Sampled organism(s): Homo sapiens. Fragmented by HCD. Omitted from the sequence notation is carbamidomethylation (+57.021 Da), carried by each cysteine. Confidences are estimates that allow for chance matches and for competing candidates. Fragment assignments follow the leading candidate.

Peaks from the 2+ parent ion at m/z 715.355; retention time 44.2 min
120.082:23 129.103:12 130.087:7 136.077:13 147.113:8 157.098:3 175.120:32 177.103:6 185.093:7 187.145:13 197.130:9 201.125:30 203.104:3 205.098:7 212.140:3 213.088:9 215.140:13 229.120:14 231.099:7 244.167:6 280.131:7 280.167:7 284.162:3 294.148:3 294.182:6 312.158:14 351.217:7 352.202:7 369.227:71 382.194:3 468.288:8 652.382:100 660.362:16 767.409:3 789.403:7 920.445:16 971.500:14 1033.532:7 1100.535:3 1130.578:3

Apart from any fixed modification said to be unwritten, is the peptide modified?
Modifications to report: none.

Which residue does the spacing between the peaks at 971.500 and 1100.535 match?
The distance between the peaks is 129.035, which fits the residue mass of glutamate (E), 129.043.

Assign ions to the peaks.
y6: 652.382
y3: 369.227
y1: 175.120
a2: 201.125
immonium F: 120.082
b3-H2O: 312.158
y9: 971.500
b2: 229.120
LT-CO internal: 187.145
LT internal: 215.140
VP internal: 197.130
DP internal: 213.088
GF internal: 205.098
y3-H2O: 351.217
TE internal: 231.099
y3-NH3: 352.202
PS internal: 185.093
GF-CO internal: 177.103
VPP internal: 294.182
PS-CO internal: 157.098
TE-CO internal: 203.104
y10: 1100.535
y7: 767.409
PSV internal: 284.162

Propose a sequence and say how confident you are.
DLTEGFDPSVPPR, 99%

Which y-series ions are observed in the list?
y1, y3, y6, y7, y9 and y10.

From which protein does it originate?
Gem-associated protein 2 (GEMIN2, O14893), residues 35 to 47.

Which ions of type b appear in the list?
b2.

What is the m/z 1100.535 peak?
m/z 1100.535 is identified as y10, representing the last 10 residues (EGFDPSVPPR), charge 1+.